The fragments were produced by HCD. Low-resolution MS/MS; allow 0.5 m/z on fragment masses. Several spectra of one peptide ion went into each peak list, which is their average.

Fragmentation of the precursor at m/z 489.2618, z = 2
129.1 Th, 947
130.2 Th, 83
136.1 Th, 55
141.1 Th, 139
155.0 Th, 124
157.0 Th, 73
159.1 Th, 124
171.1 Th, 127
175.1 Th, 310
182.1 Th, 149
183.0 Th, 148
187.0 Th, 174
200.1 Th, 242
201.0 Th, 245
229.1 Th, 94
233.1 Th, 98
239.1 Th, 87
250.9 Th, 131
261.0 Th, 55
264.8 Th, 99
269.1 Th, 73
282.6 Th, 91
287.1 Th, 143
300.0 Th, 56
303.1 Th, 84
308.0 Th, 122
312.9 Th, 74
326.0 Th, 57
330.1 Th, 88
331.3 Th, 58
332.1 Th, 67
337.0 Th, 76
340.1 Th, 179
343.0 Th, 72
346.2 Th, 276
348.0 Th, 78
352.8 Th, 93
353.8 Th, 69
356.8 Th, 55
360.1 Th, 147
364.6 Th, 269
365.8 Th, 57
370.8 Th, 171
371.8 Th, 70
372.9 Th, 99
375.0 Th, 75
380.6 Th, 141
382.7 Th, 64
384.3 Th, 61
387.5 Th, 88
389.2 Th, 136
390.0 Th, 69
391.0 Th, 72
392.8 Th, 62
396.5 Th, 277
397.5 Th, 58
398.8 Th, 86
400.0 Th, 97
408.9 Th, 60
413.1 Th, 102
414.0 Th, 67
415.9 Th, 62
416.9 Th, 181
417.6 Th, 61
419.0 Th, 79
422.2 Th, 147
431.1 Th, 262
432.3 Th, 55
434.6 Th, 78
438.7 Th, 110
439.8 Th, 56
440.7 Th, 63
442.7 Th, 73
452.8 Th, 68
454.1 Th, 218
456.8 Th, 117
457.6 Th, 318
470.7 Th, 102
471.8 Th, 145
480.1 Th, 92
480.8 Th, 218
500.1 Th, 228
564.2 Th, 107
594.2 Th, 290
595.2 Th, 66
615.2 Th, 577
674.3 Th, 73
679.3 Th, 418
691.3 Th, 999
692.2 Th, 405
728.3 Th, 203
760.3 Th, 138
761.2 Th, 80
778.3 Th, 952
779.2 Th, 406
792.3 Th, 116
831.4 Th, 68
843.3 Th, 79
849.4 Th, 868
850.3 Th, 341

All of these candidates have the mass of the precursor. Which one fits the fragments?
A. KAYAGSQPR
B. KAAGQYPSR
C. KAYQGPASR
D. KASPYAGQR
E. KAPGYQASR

D, that is, KASPYAGQR. The b and y ion matches total 10 for A, 8 for B, 7 for C, 13 for D and 7 for E.

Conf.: firm
Ions assigned: y6 691.3 | y7 778.3 | y8 849.4 | y7 M+1 779.2 | y6 M+1 692.2 | y8 M+1 850.3 | y1 175.1 | y5 594.2 | y6++ 346.2 | y4 431.1 | b2 200.1 | b2-H2O 182.1 | y3 360.1 | b3 287.1 | y7-H2O 760.3 | y2 303.1 | y7-H2O M+1 761.2 | y6-NH3 674.3 | y1-H2O 157.0 | b3-H2O 269.1 | y8-H2O 831.4 | y5 M+1 595.2 | b4 384.3 | Imm-Y 136.1 | y4 M+1 432.3